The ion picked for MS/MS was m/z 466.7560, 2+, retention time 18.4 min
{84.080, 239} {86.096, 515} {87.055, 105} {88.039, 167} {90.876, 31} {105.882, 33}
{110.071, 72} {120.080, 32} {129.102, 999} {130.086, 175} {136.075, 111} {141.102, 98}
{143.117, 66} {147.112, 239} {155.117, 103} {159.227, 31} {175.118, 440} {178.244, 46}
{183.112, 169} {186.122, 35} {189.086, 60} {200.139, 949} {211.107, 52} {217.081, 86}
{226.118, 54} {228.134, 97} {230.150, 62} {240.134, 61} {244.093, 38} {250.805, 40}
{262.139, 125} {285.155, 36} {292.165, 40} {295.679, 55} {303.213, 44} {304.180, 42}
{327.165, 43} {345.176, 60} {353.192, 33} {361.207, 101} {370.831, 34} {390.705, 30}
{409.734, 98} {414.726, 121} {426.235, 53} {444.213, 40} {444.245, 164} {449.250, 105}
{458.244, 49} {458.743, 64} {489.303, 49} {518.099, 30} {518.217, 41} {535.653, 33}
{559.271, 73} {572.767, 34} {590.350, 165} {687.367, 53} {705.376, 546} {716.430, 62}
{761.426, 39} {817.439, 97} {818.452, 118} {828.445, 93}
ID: NLDTKVDK (confident)
Mods: none | Molecular formula: C39H69N11O15 | Monoisotopic mass: 931.4975 Da | Precursor mass error: -0.0 ppm | Explained intensity: 67% | Bonds covered: 7 of 7 | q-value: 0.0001 | Measured neutral mass: 931.497 Da | Residues the ladder does not order: none
Annotation: 129.102 = y1-H2O, 200.139 = a2, 705.376 = y6, 86.096 = imm L/I, 84.080 = imm K-NH3, 147.112 = y1, 130.086 = y1-NH3, 88.039 = imm D, 590.350 = y5, 444.245 = int(DTKV), 262.139 = y2, 87.055 = a1, 361.207 = y3, 409.734 = y7++, 228.134 = b2, 217.081 = int(DT), 230.150 = int(TK), 345.176 = int(DTK), 189.086 = int(DT-CO), 295.679 = y5++, 687.367 = y6-H2O, 211.107 = b2-NH3, 458.244 = p-NH3++, 489.303 = y4, 327.165 = int(DTK-H2O), 444.213 = b4, 353.192 = y6++

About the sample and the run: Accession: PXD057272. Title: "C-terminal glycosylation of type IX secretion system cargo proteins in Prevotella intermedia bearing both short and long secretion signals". Source organism: Prevotella intermedia ATCC 25611 = DSM 20706. The study characterises C-terminal glycosylation and signal cleavage of type IX secretion system cargo proteins in Prevotella intermedia, which carry short or long C-terminal signal domains. Membrane and outer membrane vesicle fractions were partially deglycosylated, separated by SDS-PAGE into gel segments and analysed by LC-MS/MS; culture fluid proteins below 10 kDa were analysed to locate cleavage sites. The sample: strain: ATCC 25611; medium: brain-heart infusion and tryptic soy broth with hemin, vitamin K and cysteine; time: 24 h growth. Protein digestion was performed with trypsin. Source instrument: Orbitrap Fusion Lumos.